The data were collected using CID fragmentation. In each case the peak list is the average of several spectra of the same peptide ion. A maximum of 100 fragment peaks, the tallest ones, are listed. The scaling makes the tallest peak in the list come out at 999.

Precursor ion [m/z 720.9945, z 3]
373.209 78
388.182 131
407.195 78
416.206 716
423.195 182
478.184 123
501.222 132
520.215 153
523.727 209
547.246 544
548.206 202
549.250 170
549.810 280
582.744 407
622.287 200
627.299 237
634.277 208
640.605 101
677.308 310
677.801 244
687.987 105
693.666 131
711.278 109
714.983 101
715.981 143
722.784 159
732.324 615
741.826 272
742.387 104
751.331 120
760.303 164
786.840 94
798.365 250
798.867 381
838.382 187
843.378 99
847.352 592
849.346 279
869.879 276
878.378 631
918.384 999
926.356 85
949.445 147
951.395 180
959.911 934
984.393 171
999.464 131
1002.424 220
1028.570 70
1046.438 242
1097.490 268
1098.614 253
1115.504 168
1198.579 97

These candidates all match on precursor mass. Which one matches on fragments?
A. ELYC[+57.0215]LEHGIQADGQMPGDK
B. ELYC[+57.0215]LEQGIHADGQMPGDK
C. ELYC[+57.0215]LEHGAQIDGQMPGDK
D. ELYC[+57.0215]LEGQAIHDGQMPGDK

Option: A; peptide: ELYC[+57.0215]LEHGIQADGQMPGDK.

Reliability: 0.99
Annotated peaks: 388.18 -> b3-H2O | 416.21 -> y4 | 523.73 -> y10++ | 547.25 -> y5 | 548.21 -> b4-H2O | 549.25 -> b9-H2O++ | 622.29 -> b10++ | 677.31 -> y13++ | 677.80 -> y13++ isotope | 714.98 -> parent-H2O+++ | 732.32 -> y7 | 741.83 -> y14++ | 798.37 -> y15++ | 798.87 -> y15++ isotope | 847.35 -> y8 | 869.88 -> y16-NH3++ | 878.38 -> y16++ | 918.38 -> y9 | 951.40 -> y17-NH3++ | 959.91 -> y17++ | 984.39 -> b8-H2O | 1002.42 -> b8 | 1046.44 -> y10 | 1097.49 -> b9-H2O | 1115.50 -> b9